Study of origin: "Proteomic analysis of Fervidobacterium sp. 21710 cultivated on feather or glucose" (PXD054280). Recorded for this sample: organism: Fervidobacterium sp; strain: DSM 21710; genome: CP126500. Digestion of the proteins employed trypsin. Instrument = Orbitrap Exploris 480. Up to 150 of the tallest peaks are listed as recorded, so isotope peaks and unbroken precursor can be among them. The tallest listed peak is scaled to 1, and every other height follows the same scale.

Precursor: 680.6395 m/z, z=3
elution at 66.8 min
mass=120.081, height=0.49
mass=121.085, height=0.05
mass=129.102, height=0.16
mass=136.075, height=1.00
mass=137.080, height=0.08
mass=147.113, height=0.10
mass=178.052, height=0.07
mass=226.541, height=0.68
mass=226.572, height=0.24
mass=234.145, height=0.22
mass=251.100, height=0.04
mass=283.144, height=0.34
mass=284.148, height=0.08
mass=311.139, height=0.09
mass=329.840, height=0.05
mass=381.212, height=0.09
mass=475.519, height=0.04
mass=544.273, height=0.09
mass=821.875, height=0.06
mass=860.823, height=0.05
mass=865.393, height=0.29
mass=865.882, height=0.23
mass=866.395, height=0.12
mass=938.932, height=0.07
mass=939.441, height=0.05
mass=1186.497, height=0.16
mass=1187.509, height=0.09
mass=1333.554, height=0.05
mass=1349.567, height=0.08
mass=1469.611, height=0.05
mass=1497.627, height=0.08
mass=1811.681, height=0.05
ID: YFSYGEYRESVDYFSK, probability 0.90
Chemical formula: C96H126N20O30 | Calculated mass: 2038.8949 Da | Intensity explained: 61% | Bonds covered: 7 of 15 | Precursor neutral mass: 2038.897 Da | Order taken from the database: Y4-D12
Peak assignments:
120.081 → imm. F
121.085 → imm. F isotope
129.102 → y1-H2O
136.075 → imm. Y
137.080 → imm. Y isotope
147.113 → y1
234.145 → y2
283.144 → a2
284.148 → a2 isotope
311.139 → b2
381.212 → y3
544.273 → y4
821.875 → y13^2
865.393 → y14^2
938.932 → y15^2
939.441 → y15^2 isotope